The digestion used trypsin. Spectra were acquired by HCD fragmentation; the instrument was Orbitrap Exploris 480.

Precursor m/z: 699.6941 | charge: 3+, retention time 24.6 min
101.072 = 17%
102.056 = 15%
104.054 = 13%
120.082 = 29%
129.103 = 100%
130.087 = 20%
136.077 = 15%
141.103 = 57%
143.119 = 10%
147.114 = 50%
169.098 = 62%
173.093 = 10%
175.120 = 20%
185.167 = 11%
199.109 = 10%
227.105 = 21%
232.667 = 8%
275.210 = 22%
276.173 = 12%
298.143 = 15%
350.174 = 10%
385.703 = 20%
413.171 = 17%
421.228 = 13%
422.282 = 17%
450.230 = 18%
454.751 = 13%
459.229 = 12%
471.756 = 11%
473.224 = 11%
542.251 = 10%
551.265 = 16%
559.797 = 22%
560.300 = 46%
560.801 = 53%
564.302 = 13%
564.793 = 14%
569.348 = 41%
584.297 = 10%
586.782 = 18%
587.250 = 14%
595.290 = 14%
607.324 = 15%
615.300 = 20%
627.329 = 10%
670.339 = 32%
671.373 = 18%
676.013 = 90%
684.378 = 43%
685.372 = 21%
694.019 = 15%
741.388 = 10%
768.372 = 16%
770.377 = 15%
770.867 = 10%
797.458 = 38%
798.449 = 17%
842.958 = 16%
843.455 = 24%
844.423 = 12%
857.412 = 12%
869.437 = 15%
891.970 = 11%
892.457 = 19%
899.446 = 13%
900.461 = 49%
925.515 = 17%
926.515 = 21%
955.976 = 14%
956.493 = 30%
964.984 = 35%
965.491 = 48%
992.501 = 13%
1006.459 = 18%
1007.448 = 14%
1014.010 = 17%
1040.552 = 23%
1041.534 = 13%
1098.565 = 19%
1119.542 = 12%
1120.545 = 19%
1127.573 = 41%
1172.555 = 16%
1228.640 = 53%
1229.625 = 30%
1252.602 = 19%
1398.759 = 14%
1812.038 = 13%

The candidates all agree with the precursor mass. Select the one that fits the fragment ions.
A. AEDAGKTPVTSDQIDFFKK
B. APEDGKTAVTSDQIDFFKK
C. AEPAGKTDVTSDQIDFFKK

Pick B, APEDGKTAVTSDQIDFFKK.

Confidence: very strong
Identified fragments:
imm. Q 101.072
imm. E 102.056
imm. F 120.082
y1-H2O+ 129.103
y1-NH3+ 130.087
a2+ 141.103
y1+ 147.114
b2+ 169.098
y2+ 275.210
b3+ 298.143
b7++ 350.174
b4+ 413.171
y3+ 422.282
y7-NH3++ 454.751
y9++ 564.302
y4+ 569.348
b12++ 586.782
y18+++ 676.013
y5+ 684.378
p-NH3+++ 694.019
y13-H2O++ 741.388
b8+ 770.377
y6+ 797.458
y15++ 842.958
y15++ 13C 843.455
b9+ 869.437
y16-NH3++ 891.970
y16++ 900.461
y7+ 925.515
y17-H2O++ 955.976
y17-NH3++ 956.493
y17++ 964.984
y17++ 13C 965.491
y8+ 1040.552
y9+ 1127.573
b12+ 1172.555
y10+ 1228.640
y12+ 1398.759